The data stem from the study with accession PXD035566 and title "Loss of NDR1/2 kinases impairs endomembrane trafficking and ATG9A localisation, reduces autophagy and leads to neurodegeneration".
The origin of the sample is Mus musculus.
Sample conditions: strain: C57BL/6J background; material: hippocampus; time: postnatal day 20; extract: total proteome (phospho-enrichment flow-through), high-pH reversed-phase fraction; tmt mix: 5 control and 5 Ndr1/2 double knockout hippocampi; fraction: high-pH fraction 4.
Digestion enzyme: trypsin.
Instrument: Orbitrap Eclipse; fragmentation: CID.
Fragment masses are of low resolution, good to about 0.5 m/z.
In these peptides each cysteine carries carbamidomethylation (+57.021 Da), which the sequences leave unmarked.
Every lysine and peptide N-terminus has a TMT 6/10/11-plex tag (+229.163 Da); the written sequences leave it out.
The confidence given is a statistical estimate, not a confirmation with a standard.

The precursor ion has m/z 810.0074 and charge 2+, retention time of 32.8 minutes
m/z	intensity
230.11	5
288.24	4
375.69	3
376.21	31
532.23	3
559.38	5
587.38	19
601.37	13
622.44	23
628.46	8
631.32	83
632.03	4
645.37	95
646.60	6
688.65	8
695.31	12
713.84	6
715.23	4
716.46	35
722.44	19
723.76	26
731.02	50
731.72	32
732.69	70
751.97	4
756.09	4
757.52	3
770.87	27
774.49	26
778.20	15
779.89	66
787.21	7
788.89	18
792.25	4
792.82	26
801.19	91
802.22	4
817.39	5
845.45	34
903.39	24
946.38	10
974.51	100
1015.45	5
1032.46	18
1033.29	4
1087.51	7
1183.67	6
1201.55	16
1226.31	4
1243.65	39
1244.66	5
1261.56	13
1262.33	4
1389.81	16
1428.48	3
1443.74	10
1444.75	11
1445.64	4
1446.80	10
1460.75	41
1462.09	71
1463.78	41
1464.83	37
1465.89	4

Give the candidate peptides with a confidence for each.
KEEELRK
Estimated confidence: 85%
Competing matches: KEEEIRK (confidence 10%)
Leucine and isoleucine cannot be told apart here.

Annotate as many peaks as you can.
376.21 is y1; 532.23 is y2; 559.38 is a1; 587.38 is b1; 622.44 is b6(2+); 628.46 is y3-NH3; 645.37 is y3; 716.46 is b2; 757.52 is y4-NH3; 774.49 is y4; 801.19 is parent-H2O(2+); 817.39 is a3; 845.45 is b3; 903.39 is y5; 974.51 is b4; 1015.45 is y6-NH3; 1032.46 is y6; 1033.29 is y6 isotope; 1087.51 is b5; 1243.65 is b6; 1244.66 is b6 isotope

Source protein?
Drebrin (Dbn1, Q9QXS6), residues 186 to 192; it is shared, with other genes numbering 7.